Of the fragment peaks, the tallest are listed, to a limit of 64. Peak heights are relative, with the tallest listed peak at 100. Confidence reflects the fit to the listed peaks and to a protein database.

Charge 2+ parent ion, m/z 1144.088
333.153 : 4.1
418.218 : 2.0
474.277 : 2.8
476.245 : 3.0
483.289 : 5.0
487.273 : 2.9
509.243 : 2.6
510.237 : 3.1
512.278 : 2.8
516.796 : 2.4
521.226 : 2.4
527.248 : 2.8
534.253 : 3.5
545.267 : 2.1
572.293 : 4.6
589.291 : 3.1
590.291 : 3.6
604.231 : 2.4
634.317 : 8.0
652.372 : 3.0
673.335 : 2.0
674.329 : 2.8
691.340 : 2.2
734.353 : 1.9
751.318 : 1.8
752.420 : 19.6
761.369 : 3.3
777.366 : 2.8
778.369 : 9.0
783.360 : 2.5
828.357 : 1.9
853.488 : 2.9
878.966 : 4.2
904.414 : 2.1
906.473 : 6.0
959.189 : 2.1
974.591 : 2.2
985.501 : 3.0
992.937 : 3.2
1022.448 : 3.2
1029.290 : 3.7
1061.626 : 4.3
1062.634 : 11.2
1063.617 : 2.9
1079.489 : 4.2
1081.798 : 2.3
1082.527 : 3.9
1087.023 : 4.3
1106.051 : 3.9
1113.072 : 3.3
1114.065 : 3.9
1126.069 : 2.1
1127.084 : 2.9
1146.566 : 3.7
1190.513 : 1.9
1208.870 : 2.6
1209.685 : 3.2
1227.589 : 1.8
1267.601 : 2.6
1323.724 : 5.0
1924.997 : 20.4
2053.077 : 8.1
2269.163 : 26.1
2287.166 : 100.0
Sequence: SFQLGTGSWDFPLVTEYVIK
Estimated probability: 0.99
Elemental formula: C109H159N23O31 | Calculated monoisotopic mass: 2286.1572 Da | Backbone bonds with an ion: 10 of 19
Peak annotations: 476.245 b4; 634.317 b6; 673.335 b7-18; 691.340 b7; 752.420 y6; 778.369 b8; 906.473 y16^2+; 1061.626 y9; 1079.489 b10; 1323.724 y11; 1924.997 y17; 2053.077 y18; 2287.166 parent

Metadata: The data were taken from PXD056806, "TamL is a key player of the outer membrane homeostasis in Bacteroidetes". Derived from Flavobacterium johnsoniae. Sample conditions: medium: CYE medium. enzyme=trypsin. For these measurements the instrument was timsTOF Pro.